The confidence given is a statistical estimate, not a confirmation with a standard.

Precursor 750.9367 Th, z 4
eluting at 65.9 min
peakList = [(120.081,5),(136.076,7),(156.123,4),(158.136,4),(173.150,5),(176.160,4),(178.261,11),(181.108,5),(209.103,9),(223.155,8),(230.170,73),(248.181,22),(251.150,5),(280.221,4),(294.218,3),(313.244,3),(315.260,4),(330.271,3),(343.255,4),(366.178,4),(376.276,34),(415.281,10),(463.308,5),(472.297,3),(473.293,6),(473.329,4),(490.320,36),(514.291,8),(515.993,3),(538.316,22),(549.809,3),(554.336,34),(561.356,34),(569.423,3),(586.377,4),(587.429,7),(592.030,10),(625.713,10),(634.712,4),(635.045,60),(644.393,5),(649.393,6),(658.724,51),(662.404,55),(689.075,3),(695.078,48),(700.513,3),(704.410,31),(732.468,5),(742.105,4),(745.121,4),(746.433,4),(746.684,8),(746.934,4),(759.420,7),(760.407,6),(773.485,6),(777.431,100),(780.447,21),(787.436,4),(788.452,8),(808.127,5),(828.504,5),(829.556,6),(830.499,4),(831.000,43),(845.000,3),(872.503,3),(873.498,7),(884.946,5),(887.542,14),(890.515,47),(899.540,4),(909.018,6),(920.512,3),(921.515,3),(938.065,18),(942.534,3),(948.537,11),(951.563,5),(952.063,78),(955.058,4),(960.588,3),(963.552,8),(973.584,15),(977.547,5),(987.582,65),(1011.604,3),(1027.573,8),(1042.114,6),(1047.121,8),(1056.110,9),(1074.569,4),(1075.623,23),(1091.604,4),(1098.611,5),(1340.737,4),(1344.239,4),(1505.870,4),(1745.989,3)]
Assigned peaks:
777.43: y5
952.06: b10++
230.17: tag ion
987.58: b11++
635.05: b10+++
662.40: y4
658.72: b11+++
890.52: y6
831.00: b8++
490.32: y2
376.28: y1
554.34: b8+++
561.36: y3
704.41: b12+++
1075.62: b5
538.32: b5++
780.45: b14+++
887.54: b9++
415.28: b3++
592.03: b9+++
209.10: AH internal
1056.11: b12++
1027.57: y7
223.16: HI-CO internal
514.29: y7++
746.68: prec-NH3++++
963.55: y13++
587.43: b1
759.42: y5-H2O
773.49: b7++
473.29: y2-NH3
829.56: b3
760.41: y5-NH3
251.15: HI internal
1098.61: y8
644.39: y4-H2O
181.11: AH-CO internal
586.38: DLK(+229.16) internal
746.93: prec-NH3++++ M+1
742.11: b13+++
746.43: prec-H2O++++
366.18: HID internal
1340.74: y10
294.22: b1++
960.59: b4
515.99: b7+++
700.51: b2
872.50: y6-H2O
549.81: y8++
Candidates, best first: {"(+229.16)-K(+229.16)LEMDLK(+229.16)DLEAHIDTANK(+229.16)": "99%"}
Mods: a TMT 6/10/11-plex tag on the N-terminus, a TMT 6/10/11-plex tag on K1, a TMT 6/10/11-plex tag on K7 and a TMT 6/10/11-plex tag on K18 | Monoisotopic mass: 2999.7137 Da | Precursor error: +1.3 ppm | Explained intensity: 75% | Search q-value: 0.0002 | Residues the ladder does not order: L6-K7

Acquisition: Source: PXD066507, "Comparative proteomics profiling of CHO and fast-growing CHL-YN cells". Species sampled: Cricetulus griseus. Sample details: tmt channels: CHO-K1-IgG cells, CHL-YN-IgG cells, lung tissue (triplicates); fraction: 12. Peptides were produced with trypsin as the protease. Instrument: Orbitrap Fusion Lumos, HCD.